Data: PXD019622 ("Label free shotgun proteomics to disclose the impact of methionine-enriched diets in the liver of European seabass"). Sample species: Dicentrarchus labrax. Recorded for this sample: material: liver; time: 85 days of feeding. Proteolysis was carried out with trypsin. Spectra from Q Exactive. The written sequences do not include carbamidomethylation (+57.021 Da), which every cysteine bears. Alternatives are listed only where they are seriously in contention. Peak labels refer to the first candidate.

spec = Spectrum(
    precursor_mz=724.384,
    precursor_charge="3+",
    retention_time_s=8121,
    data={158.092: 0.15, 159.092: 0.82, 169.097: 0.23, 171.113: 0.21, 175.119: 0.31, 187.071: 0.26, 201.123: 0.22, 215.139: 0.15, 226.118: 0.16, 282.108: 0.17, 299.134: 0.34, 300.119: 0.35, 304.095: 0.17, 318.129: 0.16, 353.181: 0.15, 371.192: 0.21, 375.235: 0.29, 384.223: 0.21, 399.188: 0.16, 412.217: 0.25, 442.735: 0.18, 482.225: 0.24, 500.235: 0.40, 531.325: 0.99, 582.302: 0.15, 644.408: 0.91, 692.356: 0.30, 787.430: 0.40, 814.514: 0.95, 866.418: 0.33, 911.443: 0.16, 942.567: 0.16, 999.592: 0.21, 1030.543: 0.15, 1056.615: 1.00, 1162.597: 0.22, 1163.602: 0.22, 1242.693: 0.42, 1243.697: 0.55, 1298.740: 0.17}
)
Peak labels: y1+ at 175.119; y3+ at 375.235; y5+ at 531.325; y6+ at 644.408; y8+ at 814.514; y9+ at 942.567; y10+ at 999.592; y11+ at 1056.615; y12+ at 1242.693; b3+ at 318.129; y1-NH3+ at 158.092; b3-H2O+ at 300.119; b4-H2O+ at 399.188; b5-H2O+ at 500.235; b9-H2O+ at 911.443; int(GL) at 171.113; int(TV) at 201.123; int(PSN) at 299.134; int(PSNL) at 412.217; Imm-W at 159.092; y12+ M+1 at 1243.697
Peptide call: ESTVTPSNLWGGQGLLGVSIR, probability 0.99
Modified residues: none | Molecular formula: C95H155N27O31 | Calculated mass: 2170.1382 Da | Explained intensity: 69% | Cleavages seen: 10 of 20 | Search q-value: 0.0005